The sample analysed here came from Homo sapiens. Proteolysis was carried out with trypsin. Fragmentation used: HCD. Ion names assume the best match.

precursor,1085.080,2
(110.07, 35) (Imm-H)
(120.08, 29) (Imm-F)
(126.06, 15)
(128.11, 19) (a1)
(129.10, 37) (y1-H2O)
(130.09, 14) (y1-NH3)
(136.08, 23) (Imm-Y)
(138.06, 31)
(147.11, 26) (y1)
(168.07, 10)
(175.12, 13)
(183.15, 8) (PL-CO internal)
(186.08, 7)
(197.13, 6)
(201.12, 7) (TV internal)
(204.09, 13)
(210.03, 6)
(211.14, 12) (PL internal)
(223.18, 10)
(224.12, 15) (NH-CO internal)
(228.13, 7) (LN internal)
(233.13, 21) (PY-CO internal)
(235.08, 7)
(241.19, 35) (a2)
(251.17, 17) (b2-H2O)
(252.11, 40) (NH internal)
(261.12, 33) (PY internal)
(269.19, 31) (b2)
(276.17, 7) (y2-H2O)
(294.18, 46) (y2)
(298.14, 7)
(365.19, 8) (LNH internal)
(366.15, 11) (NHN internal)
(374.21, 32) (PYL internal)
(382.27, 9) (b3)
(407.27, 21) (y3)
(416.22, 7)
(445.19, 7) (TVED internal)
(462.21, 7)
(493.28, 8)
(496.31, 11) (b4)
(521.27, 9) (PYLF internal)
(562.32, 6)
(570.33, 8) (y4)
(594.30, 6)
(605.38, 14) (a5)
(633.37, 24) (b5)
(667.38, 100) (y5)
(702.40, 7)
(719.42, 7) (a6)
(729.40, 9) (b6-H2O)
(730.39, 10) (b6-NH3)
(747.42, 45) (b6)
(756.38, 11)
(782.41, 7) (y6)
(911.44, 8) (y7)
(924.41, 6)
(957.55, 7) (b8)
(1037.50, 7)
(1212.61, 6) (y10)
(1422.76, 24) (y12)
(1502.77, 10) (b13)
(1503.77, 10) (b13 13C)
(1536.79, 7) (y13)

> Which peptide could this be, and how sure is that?
[Acetyl]-LILNHNPLTTVEDPYLFK (very strong)

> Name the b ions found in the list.
b2, b3, b4, b5, b6, b8 and b13.

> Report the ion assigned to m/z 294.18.
It is y2 at m/z 294.18: the last 2 residues (FK), charge 1+.

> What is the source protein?
Leucine-rich repeat-containing protein 37A (LRRC37A, A6NMS7), residues 969 to 986 (not unique: other genes encoding it, 2).

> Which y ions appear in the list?
y1, y2, y3, y4, y5, y6, y7, y10, y12 and y13.